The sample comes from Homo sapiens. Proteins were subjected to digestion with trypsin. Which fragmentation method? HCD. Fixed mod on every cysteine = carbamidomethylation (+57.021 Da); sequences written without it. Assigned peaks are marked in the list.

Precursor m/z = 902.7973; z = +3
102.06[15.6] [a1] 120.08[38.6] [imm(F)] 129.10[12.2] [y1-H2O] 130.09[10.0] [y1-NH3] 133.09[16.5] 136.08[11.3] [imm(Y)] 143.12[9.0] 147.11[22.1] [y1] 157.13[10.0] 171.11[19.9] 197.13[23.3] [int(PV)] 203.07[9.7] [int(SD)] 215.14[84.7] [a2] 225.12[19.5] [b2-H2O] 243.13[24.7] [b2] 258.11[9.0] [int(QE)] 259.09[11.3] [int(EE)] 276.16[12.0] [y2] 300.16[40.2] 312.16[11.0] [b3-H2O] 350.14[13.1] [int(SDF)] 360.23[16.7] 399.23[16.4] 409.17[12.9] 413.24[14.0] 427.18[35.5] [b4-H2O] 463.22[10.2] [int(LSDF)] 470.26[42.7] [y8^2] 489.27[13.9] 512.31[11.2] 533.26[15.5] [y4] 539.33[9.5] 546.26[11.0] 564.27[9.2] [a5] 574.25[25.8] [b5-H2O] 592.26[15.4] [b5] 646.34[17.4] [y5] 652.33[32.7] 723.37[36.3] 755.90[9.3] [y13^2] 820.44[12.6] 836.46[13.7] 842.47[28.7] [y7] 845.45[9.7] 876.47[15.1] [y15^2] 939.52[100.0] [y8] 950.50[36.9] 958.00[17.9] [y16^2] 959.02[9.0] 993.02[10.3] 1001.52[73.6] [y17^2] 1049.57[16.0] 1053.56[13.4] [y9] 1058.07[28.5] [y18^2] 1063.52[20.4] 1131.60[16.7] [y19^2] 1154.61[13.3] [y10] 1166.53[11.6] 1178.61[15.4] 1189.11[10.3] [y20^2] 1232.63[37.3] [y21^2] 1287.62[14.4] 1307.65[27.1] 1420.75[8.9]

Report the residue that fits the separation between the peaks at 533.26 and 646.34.
For a gap of 113.08, the match is leucine or isoleucine (L/I), with residue mass 113.08.

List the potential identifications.
ELSDFISYLQREATNPPVIQEEK [99%]

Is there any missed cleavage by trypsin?
Yes, 1; the enzyme did not cut after R11.

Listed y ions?
y1, y2, y4, y5, y7, y8, y9, y10, y13, y15, y16, y17, y18, y19, y20 and y21.

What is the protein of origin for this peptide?
Protein disulfide-isomerase A3 (PDIA3, P30101), residues 472 to 494.

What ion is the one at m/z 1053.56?
You are looking at y9 at m/z 1053.56, which corresponds to the last 9 residues (NPPVIQEEK), charge 1+.